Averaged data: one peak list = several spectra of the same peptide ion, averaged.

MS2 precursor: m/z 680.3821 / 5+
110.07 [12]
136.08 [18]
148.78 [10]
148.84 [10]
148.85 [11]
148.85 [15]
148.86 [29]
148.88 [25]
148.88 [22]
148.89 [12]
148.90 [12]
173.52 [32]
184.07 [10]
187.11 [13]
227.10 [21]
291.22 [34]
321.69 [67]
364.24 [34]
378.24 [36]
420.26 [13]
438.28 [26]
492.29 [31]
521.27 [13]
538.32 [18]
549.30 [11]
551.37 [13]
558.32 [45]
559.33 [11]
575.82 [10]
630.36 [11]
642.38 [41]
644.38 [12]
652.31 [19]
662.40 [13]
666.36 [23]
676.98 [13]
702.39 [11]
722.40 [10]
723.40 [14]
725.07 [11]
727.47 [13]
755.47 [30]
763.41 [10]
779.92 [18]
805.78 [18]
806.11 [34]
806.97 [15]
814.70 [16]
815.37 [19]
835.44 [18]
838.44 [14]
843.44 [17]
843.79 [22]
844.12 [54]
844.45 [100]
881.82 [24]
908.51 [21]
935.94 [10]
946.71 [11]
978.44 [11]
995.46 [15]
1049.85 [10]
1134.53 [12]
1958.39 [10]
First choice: [iTRAQ4plex]-RNLNIIDLEK[iTRAQ4plex]DVQNLTDK[iTRAQ4plex]FFEEK[iTRAQ4plex]
Reliability: 99%
Mods: an iTRAQ 4-plex tag on the N-terminus, an iTRAQ 4-plex tag on K10, an iTRAQ 4-plex tag on K18 and an iTRAQ 4-plex tag on K23
Elemental formula: C141[13C]12H249N37[15N]4O45
Monoisotopic mass: 3396.8740 Da
Intensity explained: 53%
Residues whose order the peaks leave open: R1-N4, L8-E9, K10-D11, V12-Q13, N14-L15, T16-D17
Assigned peaks:
ion	m/z
y1	291.22
b4++	321.69
b5++	378.24
y2	420.26
b7++	492.29
b11+++	538.32
y3	549.30
y6++	558.32
internal DLEK[iTRAQ4plex]	630.36
b4	642.38
y8++	666.36
precursor-NH3^5	676.98
y14+++	725.07
a5	727.47
b5	755.47
y10++	779.92
y16+++	805.78
y16+++ isotope	806.11
b11++	806.97
y11-NH3++	835.44
y5	843.44
y17+++	844.12
y17+++ isotope	844.45
y18+++	881.82

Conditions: The sample originates from Plasmodium falciparum. Fragmented by HCD.